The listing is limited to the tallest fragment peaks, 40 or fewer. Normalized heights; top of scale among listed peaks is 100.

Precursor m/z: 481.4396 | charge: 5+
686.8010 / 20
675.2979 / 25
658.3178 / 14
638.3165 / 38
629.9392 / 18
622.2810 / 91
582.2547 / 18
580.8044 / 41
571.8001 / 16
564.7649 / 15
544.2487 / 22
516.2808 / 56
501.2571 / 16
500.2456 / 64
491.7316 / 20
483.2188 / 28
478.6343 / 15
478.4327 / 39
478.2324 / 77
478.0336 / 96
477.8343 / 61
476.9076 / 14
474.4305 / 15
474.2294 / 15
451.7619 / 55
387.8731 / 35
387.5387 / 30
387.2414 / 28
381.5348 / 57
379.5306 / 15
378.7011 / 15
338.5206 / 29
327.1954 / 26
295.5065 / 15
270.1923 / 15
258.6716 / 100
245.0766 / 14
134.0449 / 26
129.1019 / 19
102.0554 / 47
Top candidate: RLKDQDQDEDEEEKEKRGR (confidence 99%)
Modifications: none; Intensity explained: 74%
Peak identities:
102.0554	imm(E)
245.0766	int(DE)
258.6716	y4²⁺
270.1923	b2
378.7011	b6²⁺
387.2414	y6²⁺
387.5387	y9³⁺
387.8731	y9³⁺ iso1
451.7619	y7²⁺
477.8343	p-H2O⁵⁺
478.0336	p-NH3⁵⁺
478.2324	p-NH3⁵⁺ iso1
478.4327	p-NH3⁵⁺ iso2
478.6343	p-NH3⁵⁺ iso3
491.7316	b8-NH3²⁺
500.2456	b8²⁺
516.2808	y8²⁺
564.7649	b9²⁺
571.8001	y9-H2O²⁺
580.8044	y9²⁺
622.2810	b10²⁺
629.9392	b15³⁺
638.3165	y10²⁺
686.8010	b11²⁺

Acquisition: The sample analysed here came from Homo sapiens. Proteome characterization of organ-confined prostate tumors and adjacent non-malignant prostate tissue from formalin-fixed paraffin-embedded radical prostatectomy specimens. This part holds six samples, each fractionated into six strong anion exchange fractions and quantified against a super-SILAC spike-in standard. Conditions of this sample: material: prostate tissue, FFPE radical prostatectomy; extract: whole cell protein extract, FASP digest; method: super-SILAC spike-in, SAX fractionation, Q Exactive. The proteins had been digested by trypsin. The method of fragmentation was HCD.